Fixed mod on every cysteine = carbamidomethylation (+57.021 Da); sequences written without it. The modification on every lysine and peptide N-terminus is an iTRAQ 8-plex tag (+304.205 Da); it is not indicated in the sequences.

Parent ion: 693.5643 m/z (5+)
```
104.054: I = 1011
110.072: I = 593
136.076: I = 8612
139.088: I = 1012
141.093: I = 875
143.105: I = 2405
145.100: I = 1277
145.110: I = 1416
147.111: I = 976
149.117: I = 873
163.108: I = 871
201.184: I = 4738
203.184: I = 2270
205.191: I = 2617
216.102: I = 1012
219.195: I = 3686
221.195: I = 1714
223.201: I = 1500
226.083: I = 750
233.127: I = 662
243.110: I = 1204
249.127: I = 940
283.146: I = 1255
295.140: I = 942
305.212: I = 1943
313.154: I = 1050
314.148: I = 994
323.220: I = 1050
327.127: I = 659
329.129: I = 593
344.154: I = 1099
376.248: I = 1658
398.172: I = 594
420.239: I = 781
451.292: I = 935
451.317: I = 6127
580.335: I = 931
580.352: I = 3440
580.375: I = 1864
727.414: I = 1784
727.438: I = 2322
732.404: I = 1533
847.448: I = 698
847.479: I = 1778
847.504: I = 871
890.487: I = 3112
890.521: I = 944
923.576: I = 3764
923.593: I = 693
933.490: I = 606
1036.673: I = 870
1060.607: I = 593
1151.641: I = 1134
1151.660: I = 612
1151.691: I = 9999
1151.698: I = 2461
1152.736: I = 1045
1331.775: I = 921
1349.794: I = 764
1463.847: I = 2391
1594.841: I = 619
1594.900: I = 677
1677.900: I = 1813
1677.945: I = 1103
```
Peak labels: 451.32 y1, 580.35 y2, 727.44 y3, 890.49 y4, 1060.61 y6, 376.25 b1, 923.58 b3, 1036.67 b4, 1151.69 b5, 1349.79 b7, 1463.85 b8, 1594.90 b9, 1331.78 b7-18, 1677.90 b10-18, 243.11 int(NQ), 295.14 int(PTN-18), 313.15 int(PTN), 314.15 int(NQA), 104.05 immonium M, 136.08 immonium Y, 305.21 intact tag
Assignment: AKDLDPTNMTYMTNQAAVYFEK - 99%
Modifications: only the fixed ones
Monoisotopic mass: 3462.7931 Da
Precursor error: -2.3 ppm
Intensity explained: 49%
Backbone bonds with an ion: 12 of 21
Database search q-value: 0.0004
Species: Felis catus
Observed mass: 3462.785 Da

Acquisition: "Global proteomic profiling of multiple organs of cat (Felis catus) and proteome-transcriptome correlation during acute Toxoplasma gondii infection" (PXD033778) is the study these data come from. The sample analysed here came from Felis catus. Conditions of this sample: time: 7 days post-infection. Digestion of the proteins employed trypsin. Measurements were performed with TripleTOF 5600 as the instrument.